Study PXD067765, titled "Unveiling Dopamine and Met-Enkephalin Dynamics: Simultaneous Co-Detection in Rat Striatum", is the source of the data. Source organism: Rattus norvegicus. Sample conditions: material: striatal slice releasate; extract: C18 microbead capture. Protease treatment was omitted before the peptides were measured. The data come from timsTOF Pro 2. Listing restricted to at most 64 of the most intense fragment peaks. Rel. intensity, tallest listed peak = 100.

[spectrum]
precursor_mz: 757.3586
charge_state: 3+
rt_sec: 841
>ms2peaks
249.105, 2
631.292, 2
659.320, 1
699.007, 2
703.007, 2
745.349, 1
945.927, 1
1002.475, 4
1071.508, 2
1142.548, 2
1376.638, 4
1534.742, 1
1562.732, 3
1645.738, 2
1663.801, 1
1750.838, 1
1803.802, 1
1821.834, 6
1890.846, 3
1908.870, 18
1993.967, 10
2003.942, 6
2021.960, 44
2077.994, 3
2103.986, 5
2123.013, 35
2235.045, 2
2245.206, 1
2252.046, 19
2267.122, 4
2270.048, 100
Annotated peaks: 249.11 (y2); 1071.51 (b9); 1142.55 (b10); 1376.64 (b12); 1562.73 (b13); 1663.80 (b14); 1750.84 (b15); 1821.83 (b16); 1908.87 (b17); 2021.96 (b18); 2123.01 (b19); 1645.74 (b14-H2O); 1803.80 (b16-H2O); 1890.85 (b17-H2O); 945.93 (b17-H2O²⁺); 2003.94 (b18-H2O); 1002.48 (b18-H2O²⁺); 1534.74 (a13); 1993.97 (a18); 2270.05 (p)
Sequences that fit:
- [Acetyl]-ADERKDEGKAPHWTSASLTE - 99%
Elemental formula: C96H148N28O36
Theoretical neutral mass: 2269.0611 Da
Intensity explained: 86%
Backbone bonds with an ion: 10 of 19
Measured neutral mass: 2269.054 Da
Residues whose order the peaks leave open: A1-K9, P11-H12